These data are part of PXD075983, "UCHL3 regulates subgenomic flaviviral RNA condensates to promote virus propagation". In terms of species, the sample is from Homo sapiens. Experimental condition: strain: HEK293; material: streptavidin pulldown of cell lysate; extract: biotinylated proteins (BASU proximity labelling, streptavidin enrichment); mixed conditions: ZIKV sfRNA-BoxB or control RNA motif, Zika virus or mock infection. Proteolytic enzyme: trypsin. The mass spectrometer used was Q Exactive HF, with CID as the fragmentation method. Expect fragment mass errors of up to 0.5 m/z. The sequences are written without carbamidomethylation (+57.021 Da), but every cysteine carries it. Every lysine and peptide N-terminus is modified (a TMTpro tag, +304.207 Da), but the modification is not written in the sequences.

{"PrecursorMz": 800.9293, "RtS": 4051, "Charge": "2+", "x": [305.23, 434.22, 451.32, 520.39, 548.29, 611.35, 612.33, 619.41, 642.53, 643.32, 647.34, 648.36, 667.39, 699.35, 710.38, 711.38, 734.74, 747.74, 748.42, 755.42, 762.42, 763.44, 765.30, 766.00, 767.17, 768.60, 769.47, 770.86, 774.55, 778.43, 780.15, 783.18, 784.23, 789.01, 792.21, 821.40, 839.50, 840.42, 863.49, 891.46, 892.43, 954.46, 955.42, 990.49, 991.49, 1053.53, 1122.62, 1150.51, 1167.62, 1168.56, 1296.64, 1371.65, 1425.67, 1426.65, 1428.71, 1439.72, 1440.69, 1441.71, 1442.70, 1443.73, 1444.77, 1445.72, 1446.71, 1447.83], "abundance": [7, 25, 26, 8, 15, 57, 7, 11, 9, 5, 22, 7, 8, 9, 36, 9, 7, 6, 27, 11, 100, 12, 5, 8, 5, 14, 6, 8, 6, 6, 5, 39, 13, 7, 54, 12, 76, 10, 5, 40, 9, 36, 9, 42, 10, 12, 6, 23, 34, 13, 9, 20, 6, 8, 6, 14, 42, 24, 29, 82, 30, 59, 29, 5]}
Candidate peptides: {"ENVDEVCK": "near certain, 99%"}
Modified residues: only the fixed ones
Chemical formula: C55[13C]14H115N13[15N]4O23S
Monoisotopic mass: 1599.8424 Da
Backbone bonds with an ion: 7 of 7
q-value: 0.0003
Species: Homo sapiens
Observed mass: 1599.844 Da
Fragment annotation: 762.42 = b4, 839.50 = y4, 611.35 = y2, 792.21 = precursor-H2O^2, 990.49 = b6, 891.46 = b5, 710.38 = y3, 954.46 = y5, 1167.62 = y7, 451.32 = y1, 434.22 = b1, 1150.51 = b7, 647.34 = b3, 548.29 = b2, 1168.56 = y7 iso1, 821.40 = y4-H2O, 1053.53 = y6, 763.44 = b4 iso1, 619.41 = a3, 840.42 = y4 iso1, 991.49 = b6 iso1, 892.43 = b5 iso1, 711.38 = y3 iso1, 955.42 = y5 iso1, 520.39 = a2, 648.36 = b3 iso1, 612.33 = y2 iso1, 1122.62 = a7, 863.49 = a5